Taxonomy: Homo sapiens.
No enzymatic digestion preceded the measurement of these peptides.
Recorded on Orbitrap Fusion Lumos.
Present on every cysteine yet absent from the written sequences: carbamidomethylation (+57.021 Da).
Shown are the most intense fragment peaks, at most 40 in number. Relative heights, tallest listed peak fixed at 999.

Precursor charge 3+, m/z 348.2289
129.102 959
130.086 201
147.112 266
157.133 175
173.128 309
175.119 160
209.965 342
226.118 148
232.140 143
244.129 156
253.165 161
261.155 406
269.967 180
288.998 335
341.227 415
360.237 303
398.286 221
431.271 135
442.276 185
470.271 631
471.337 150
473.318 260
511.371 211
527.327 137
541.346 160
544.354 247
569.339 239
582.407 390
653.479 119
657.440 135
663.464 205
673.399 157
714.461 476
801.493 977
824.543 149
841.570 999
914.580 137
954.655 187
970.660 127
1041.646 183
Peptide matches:
* KLSGLLRQK (confident, 99%)
Mods: none | Elemental formula: C46H87N15O12 | Calculated mass: 1041.6659 Da | Error: -1.0 ppm | Matched intensity: 32% | Taxon: Homo sapiens | Precursor neutral mass: 1041.665 Da
Interpreted peaks:
y1-H2O+ 129.102
y1-NH3+ 130.086
y1+ 147.112
y3+ 431.271
y4-NH3+ 527.327
y4+ 544.354
y5+ 657.440
y6+ 714.461
y7+ 801.493
y8+ 914.580